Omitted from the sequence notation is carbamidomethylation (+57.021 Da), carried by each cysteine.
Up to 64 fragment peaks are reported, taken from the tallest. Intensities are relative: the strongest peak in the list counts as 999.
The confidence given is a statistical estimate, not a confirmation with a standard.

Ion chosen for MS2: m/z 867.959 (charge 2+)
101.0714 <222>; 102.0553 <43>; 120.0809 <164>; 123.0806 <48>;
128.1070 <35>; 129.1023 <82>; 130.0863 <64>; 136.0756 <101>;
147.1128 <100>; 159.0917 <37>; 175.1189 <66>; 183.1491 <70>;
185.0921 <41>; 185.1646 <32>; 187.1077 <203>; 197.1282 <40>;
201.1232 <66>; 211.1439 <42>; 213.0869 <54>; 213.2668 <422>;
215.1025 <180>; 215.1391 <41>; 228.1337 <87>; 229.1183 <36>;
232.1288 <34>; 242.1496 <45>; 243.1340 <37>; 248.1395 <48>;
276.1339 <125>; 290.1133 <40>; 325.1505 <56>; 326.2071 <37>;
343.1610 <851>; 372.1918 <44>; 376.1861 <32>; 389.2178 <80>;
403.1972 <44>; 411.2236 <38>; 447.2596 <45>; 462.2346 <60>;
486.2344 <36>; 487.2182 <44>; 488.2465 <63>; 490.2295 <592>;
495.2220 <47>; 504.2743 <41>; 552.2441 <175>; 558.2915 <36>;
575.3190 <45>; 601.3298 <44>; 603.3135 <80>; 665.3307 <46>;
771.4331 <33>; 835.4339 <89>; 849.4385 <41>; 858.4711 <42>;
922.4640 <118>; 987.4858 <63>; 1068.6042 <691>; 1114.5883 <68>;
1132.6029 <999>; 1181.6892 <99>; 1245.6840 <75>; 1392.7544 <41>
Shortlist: {"DVQFLPISGLLGSNM(+15.99)K": 0.99}
PTMs: oxidation on M15; Molecular formula: C77H127N19O24S; Intensity explained: 78%; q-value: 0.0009; Measured neutral mass: 1733.903 Da
Interpreted peaks: 101.0714 (Q immonium); 120.0809 (F immonium); 129.1023 (y1-H2O); 130.0863 (y1-NH3); 147.1128 (y1); 183.1491 (internal LP-CO); 187.1077 (a2); 201.1232 (internal IS); 211.1439 (internal LP); 215.1025 (b2); 228.1337 (internal VQ); 248.1395 (internal QF-CO); 276.1339 (internal QF); 325.1505 (b3-H2O); 343.1610 (b3); 389.2178 (internal QFL); 462.2346 (a4); 488.2465 (y5-CH4SO); 490.2295 (b4); 495.2220 (y4); 552.2441 (y5); 558.2915 (y11-NH3++); 575.3190 (a5); 601.3298 (y6-CH4SO); 603.3135 (b5); 665.3307 (y6); 771.4331 (y8-CH4SO); 835.4339 (y8); 858.4711 (y9-CH4SO); 922.4640 (y9); 1068.6042 (y11-CH4SO); 1114.5883 (y11-H2O); 1132.6029 (y11); 1181.6892 (y12-CH4SO); 1245.6840 (y12); 1392.7544 (y13)

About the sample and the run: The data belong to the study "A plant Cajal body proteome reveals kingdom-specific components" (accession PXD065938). The biological material was derived from Nicotiana benthamiana. Sample conditions: material: leaf; extract: streptavidin-enriched biotinylated proteins; treatment: biotin labelling; method: Q Exactive HF, top7; pooled peak list. Protease used: trypsin. Fragment m/z values are singly charged equivalents where a charge could be assigned, and as recorded otherwise.